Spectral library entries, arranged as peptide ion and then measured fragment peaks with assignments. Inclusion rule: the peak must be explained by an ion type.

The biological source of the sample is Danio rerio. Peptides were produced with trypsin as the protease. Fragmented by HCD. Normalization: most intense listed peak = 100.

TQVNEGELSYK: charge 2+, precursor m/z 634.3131
136.076 9 Y immonium
147.113 12 y1
202.119 8 a2
212.104 8 b2-H2O
213.088 3 b2-NH3
214.119 3 internal VN
230.114 100 b2
244.094 6 internal NE
310.177 11 y2
316.115 3 internal EGE
329.183 8 b3
397.209 22 y3
430.158 7 internal NEGE
510.293 15 y4
574.785 4 y10-H2O^2+
639.336 4 y5
696.358 26 y6
807.391 6 y7-H2O
825.401 15 y7
921.436 2 y8-H2O
922.419 6 y8-NH3
939.444 52 y8
1020.505 4 y9-H2O
1021.493 3 y9-NH3
1038.514 69 y9
1149.545 6 y10-NH3
Confidence in the match: high, 99%

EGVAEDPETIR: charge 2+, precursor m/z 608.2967
143.118 3 internal VA-CO
159.077 2 a2
169.061 9 b2-H2O
171.113 3 internal VA
173.093 4 internal AE-CO
175.119 8 y1
187.072 25 b2
201.087 10 internal AE
228.134 2 internal GVA
258.145 2 a3
268.130 13 b3-H2O
286.140 10 b3
288.203 5 y2
308.177 4 y5^2+
316.115 6 internal AED
328.151 2 internal PET
339.167 6 b4-H2O
389.251 5 y3
518.292 2 y4
597.336 2 y5-H2O
598.320 2 y5-NH3
615.347 100 y5
730.374 22 y6
841.407 4 y7-H2O
859.417 23 y7
930.454 40 y8
1029.524 2 y9
Confidence in the match: high, 99%

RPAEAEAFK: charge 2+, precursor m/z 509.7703
112.087 7 R-NH3 immonium
120.081 98 F immonium
129.103 66 y1-H2O
130.087 59 y1-NH3
147.113 82 y1
294.182 33 y2
327.665 7 b6^2+
365.219 14 y3
454.243 13 b4
501.256 25 p-NH3^2+
525.280 13 b5
626.328 13 a6
637.292 6 b6-NH3
654.322 87 b6
697.365 34 a7
725.359 100 b7
844.433 63 a8
862.435 13 y8
872.429 48 b8
Confidence in the match: high, 99%

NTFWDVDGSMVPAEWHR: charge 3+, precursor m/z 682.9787
159.092 11 W immonium
175.119 12 y1
188.103 13 a2
198.088 7 b2-H2O
216.099 13 b2
302.117 7 internal WD
312.178 4 y2
345.157 6 b3-H2O
363.167 6 b3
398.199 17 y6^2+
449.183 5 internal FWD
498.259 9 y3
627.301 6 y4
698.340 9 y5
778.367 5 y6-NH3
795.392 100 y6
894.460 11 y7
1025.502 8 y8
1112.533 4 y9
1169.555 11 y10
1284.583 11 y11
1498.676 5 y13
Confidence in the match: high, 99%

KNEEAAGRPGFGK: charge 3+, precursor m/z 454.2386
147.113 75 y1
373.135 38 internal NEE
395.222 40 y8^2+
430.742 33 y9^2+
431.243 34 y9^2+ M+1
448.563 66 p-NH3^3+
486.260 33 y10-H2O^2+
505.281 56 y5
550.776 31 y11-H2O^2+
608.296 32 y12-NH3^2+
616.805 80 y12^2+
718.401 86 y7
789.438 100 y8
860.479 99 y9
989.519 66 y10
Confidence in the match: high, 99%